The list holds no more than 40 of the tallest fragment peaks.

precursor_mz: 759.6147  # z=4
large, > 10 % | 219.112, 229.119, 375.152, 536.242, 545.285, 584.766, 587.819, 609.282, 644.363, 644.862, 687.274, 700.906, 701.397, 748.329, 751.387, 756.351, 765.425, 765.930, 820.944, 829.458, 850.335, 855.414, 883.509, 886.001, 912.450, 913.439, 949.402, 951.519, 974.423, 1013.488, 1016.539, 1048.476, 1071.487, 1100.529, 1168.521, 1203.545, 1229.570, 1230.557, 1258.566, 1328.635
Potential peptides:
* NLQGLLQMAITAGSQEPDPPPEPMSEER | 60%
Precursor neutral mass: 3034.430 Da
Matched peaks: 536.242 [y9++]; 584.766 [y10++]; 748.329 [y6]; 951.519 [b9-H2O]; 974.423 [y8]; 1071.487 [y9]; 1168.521 [y10]

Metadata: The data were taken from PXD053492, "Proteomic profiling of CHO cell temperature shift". Source species: Cricetulus griseus. The study asks how lowering culture temperature changes the proteome of a monoclonal antibody-producing CHO-K1 cell line. Shake-flask cultures were grown at 37 °C, and after 48 h some flasks were shifted to 31 °C while the others stayed at 37 °C. Cells were sampled for label-free LC-MS/MS proteomics. Sample conditions: strain: CHO-K1 (monoclonal antibody producing); material: cells; medium: SFM-II; treatment: 37 °C (no shift). Enzyme: trypsin. Run on Orbitrap Eclipse, fragmented with HCD.